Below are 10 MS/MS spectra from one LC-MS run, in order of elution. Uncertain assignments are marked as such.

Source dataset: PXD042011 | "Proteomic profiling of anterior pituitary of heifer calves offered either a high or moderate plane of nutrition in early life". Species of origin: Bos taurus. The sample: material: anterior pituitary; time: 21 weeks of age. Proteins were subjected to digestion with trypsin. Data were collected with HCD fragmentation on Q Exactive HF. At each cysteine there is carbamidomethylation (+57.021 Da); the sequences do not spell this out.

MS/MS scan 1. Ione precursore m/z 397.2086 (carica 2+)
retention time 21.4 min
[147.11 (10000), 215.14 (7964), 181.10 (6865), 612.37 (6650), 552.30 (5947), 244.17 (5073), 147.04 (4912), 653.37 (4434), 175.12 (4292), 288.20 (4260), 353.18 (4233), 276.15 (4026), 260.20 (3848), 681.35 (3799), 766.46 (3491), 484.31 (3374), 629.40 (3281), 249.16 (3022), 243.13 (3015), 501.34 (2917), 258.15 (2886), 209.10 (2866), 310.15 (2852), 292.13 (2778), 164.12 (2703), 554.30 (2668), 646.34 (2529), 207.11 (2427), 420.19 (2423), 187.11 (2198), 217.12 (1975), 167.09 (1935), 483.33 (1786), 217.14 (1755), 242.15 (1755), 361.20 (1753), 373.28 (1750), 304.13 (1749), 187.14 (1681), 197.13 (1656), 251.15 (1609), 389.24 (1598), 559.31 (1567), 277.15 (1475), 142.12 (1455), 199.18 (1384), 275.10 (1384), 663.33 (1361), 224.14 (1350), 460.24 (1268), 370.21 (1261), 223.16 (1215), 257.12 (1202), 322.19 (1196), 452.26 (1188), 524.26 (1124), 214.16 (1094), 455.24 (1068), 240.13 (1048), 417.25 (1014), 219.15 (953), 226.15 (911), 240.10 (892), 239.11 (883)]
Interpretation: FSVSEPK [0.90]
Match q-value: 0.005
Peak identities: 147.11 (y1), 207.11 (a2), 226.15 (y2-H2O), 244.17 (y2), 460.24 (y4), 559.31 (y5), 646.34 (y6)
Looks chimeric with: ITAHLVHELR [z=3] - 175.12 (y1), 215.14 (b2), 288.20 (y2), 417.25 (y3), 554.30 (y4), 653.37 (y5), 766.46 (y6)

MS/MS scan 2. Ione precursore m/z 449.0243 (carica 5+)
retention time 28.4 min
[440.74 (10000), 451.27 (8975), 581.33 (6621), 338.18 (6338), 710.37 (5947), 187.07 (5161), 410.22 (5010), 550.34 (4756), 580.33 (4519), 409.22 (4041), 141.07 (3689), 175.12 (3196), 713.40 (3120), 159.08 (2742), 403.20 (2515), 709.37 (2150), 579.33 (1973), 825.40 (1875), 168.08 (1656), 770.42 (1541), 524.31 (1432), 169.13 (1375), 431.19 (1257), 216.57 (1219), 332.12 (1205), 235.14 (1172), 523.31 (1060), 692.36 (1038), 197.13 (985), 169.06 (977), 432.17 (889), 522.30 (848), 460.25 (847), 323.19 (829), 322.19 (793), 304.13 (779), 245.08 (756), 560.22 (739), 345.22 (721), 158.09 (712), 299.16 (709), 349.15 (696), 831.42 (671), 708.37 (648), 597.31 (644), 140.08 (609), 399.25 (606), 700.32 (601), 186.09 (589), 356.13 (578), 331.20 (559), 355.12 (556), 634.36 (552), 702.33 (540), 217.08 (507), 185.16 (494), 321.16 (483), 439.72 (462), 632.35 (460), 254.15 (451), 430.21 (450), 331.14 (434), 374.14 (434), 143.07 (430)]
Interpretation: CRDAGTELTGHLVPHHDGLR [0.90]
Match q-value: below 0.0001
Peak identities: 158.09 (y1-NH3), 159.08 (b2^2+), 175.12 (y1), 299.16 (y5^2+), 331.14 (b6^2+), 345.22 (y3), 432.17 (b3), 460.25 (y4), 560.22 (b5), 597.31 (y5), 831.42 (y7)
Looks chimeric with: ADEGISFR [z=2] - 187.07 (b2), 322.19 (y2), 409.22 (y3), 522.30 (y4), 579.33 (y5), 708.37 (y6)

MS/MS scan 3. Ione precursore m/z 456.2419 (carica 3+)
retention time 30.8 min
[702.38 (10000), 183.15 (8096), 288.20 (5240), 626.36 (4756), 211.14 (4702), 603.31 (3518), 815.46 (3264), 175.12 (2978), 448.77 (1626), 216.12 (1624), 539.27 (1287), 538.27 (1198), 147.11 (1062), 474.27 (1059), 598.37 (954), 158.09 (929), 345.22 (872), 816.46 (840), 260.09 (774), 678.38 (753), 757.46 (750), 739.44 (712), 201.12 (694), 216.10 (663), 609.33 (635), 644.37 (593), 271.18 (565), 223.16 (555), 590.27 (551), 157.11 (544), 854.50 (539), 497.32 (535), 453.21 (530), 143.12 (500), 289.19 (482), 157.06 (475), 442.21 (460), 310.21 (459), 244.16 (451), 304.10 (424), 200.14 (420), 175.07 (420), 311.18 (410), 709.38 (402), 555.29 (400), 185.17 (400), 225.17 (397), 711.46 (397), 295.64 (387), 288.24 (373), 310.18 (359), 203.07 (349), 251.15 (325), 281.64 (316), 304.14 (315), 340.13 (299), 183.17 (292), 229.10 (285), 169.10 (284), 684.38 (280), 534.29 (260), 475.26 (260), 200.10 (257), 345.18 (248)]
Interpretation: HISDHVFLEAAK [0.90]
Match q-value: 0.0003
Peak identities: 147.11 (y1), 200.14 (y2-H2O), 201.12 (y2-NH3), 223.16 (a2), 251.15 (b2), 271.18 (y3-H2O), 289.19 (y3), 295.64 (b5^2+), 453.21 (b4), 590.27 (b5), 678.38 (y6)

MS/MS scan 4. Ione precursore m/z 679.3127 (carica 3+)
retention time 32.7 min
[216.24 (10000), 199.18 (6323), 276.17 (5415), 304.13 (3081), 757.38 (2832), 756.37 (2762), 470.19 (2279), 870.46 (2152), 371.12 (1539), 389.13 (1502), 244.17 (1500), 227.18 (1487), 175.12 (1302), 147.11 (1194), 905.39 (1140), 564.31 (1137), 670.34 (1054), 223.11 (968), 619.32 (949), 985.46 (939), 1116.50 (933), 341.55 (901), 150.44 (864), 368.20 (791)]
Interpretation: LIYSSGGEDETGHDALDTR [0.90]
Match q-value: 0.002
Peak identities: 175.12 (y1), 199.18 (a2), 227.18 (b2), 276.17 (y2), 564.31 (b5), 905.39 (y17^2+), 985.46 (y9)

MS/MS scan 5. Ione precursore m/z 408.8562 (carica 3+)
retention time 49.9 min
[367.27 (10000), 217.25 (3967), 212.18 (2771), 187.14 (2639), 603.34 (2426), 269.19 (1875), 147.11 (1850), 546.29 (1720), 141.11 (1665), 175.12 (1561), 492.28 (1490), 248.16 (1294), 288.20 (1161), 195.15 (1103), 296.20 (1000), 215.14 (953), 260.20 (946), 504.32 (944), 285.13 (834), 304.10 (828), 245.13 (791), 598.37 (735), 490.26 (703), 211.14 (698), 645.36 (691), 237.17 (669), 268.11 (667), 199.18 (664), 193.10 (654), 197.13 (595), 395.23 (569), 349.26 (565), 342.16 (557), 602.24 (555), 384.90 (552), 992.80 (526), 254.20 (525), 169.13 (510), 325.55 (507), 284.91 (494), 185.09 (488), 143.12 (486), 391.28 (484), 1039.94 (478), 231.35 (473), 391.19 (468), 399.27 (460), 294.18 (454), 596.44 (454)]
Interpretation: FHGMEMPFTK [0.90]
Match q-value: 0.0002
Peak identities: 147.11 (y1), 248.16 (y2), 285.13 (b2), 342.16 (b3), 395.23 (y3), 492.28 (y4), 602.24 (b5)

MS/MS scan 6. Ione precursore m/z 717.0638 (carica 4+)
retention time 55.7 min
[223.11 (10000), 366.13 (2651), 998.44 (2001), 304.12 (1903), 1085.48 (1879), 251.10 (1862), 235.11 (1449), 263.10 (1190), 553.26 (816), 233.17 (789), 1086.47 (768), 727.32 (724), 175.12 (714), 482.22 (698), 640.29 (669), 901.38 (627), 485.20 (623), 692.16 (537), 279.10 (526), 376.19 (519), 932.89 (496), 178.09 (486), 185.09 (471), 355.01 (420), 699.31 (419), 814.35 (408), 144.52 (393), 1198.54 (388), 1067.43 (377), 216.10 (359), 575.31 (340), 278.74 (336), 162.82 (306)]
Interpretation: SYDFISQCATHGYHISPSSSSAFCR [0.99]
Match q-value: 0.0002
Peak identities: 175.12 (y1), 185.09 (internal SP), 216.10 (internal SQ), 223.11 (a2), 235.11 (internal DF-CO), 251.10 (b2), 263.10 (internal DF), 279.10 (internal YD), 366.13 (b3), 376.19 (internal DFI), 482.22 (y3), 553.26 (y4), 640.29 (y5), 727.32 (y6), 814.35 (y7), 901.38 (y8), 998.44 (y9), 1085.48 (y10), 1198.54 (y11)

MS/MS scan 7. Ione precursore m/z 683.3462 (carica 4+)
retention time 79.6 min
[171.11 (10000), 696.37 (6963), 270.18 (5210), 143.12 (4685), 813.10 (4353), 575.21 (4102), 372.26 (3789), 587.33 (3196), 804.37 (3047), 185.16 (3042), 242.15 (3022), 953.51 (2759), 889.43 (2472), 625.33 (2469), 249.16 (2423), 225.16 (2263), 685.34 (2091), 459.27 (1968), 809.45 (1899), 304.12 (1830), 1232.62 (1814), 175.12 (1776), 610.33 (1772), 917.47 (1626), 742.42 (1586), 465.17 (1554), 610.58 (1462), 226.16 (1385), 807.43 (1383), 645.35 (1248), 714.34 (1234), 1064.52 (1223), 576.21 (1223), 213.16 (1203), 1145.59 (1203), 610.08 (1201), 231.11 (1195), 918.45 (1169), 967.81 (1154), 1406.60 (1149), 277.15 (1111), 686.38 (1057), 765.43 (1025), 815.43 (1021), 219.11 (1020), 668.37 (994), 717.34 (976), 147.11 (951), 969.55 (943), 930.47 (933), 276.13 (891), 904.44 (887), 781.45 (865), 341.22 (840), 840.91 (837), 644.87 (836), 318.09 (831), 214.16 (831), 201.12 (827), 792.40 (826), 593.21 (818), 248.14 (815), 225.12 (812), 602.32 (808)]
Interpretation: ERIPEALSGPPSDFGLFLSDDDPKK [0.99]
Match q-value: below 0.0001
Peak identities: 147.11 (y1), 318.09 (internal SDD), 372.26 (y3), 625.33 (b5), 668.37 (a6), 696.37 (b6), 717.34 (y6), 781.45 (a7), 804.37 (y7), 809.45 (b7), 840.91 (y15^2+), 889.43 (y16^2+), 953.51 (b9), 1064.52 (y9)

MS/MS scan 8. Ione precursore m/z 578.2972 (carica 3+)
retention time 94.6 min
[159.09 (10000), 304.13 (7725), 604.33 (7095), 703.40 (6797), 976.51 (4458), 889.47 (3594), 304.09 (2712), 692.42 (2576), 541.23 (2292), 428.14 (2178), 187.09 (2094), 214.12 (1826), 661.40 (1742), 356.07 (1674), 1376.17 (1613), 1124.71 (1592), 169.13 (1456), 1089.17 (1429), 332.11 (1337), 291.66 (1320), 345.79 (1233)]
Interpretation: VNDDTIVSWVNETLK [0.90]
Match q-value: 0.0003
Peak identities: 159.09 (imm(W)), 214.12 (b2), 332.11 (internal DDT), 604.33 (y5), 703.40 (y6), 889.47 (y7), 976.51 (y8)

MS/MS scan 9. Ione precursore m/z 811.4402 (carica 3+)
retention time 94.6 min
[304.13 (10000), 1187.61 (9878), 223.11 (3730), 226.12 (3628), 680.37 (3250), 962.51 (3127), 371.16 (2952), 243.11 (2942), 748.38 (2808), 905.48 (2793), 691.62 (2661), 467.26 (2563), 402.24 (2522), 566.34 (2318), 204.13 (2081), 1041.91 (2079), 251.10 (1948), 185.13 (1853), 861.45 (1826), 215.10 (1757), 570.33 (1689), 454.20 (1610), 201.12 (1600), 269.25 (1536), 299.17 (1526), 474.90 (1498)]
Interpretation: NQQPVLPAGLQVPQTIVSSWNR [0.90]
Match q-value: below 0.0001
Peak identities: 226.12 (internal PAG), 243.11 (b2), 371.16 (b3), 467.26 (internal PAGLQ), 680.37 (b6), 748.38 (y6), 861.45 (y7), 905.48 (b9), 962.51 (y8), 1187.61 (y10)

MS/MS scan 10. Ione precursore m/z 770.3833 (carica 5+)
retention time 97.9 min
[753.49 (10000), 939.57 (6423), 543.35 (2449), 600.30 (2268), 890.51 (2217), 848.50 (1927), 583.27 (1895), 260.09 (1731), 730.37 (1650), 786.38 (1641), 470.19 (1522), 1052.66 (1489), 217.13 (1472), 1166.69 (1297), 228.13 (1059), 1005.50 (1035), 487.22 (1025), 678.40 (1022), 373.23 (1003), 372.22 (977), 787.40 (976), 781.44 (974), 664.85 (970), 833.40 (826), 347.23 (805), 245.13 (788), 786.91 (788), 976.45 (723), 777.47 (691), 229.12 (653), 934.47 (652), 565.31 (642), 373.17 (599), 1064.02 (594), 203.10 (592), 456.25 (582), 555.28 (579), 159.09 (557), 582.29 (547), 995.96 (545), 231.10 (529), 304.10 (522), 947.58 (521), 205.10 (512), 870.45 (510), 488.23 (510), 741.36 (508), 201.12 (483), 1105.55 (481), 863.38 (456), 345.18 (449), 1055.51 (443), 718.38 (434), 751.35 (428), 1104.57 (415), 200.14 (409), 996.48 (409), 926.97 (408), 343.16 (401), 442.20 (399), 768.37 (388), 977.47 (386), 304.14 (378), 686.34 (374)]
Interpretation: TEAQFHGLFVLSHPASFTSSMIMSVDHPGLTFSLR [0.60]; none of these [0.40]
Peak identities: 203.10 (a2), 231.10 (b2), 664.85 (y12^2+), 730.37 (y13^2+), 786.91 (y14^2+), 890.51 (y8), 977.47 (b18-NH3^2+), 1064.02 (b20-H2O^2+)